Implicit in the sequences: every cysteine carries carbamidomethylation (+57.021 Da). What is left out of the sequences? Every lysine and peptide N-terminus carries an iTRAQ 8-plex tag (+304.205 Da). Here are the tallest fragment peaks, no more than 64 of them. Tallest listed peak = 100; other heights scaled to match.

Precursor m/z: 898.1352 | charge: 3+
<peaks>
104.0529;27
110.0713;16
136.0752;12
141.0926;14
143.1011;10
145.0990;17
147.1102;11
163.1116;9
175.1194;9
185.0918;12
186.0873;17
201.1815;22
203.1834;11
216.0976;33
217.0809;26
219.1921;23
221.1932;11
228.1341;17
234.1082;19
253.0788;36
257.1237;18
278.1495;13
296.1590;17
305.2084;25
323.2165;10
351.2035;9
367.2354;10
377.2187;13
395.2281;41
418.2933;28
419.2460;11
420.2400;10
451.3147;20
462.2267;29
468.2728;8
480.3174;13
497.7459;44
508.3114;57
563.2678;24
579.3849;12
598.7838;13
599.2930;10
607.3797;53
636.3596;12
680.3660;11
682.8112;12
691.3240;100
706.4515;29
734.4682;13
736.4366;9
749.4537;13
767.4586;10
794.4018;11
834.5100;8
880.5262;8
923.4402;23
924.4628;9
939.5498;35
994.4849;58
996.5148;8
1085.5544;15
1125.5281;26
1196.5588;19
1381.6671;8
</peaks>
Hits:
#1 NNFNEAMANAATTVPPTVLVVQS (0.90)
PTMs: only the fixed ones
Elemental formula: C110[13C]7H190N31[15N]O38S
Backbone bonds with an ion: 9 of 22
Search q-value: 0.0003
Protein: Uncharacterized protein (C7M84_007748, A0A3R7ML56)
Residues: 179-201
Residues whose order the peaks leave open: N1-F3, N9-A10, A11-V14, P15-V21, Q22-S23
Annotation:
y2+: 234.1082
y9+: 939.5498
b3+: 680.3660
b4+: 794.4018
b5+: 923.4402
b6+: 994.4849
b7+: 1125.5281
b8+: 1196.5588
b10+: 1381.6671
y2-H2O+: 216.0976
y2-NH3+: 217.0809
ANA internal: 257.1237
PPT-H2O internal: 278.1495
PPT internal: 296.1590
TVPP internal: 395.2281
PPTVL internal: 508.3114
PPTVLV internal: 607.3797
imm(M): 104.0529

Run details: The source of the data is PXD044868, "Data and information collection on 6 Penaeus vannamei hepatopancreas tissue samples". The sample was taken from Penaeus vannamei. Sample conditions: material: hepatopancreas; treatment: white spot syndrome virus infection; time: 12 h post infection. The digestion used trypsin. What were the spectra measured on? Q Exactive HF.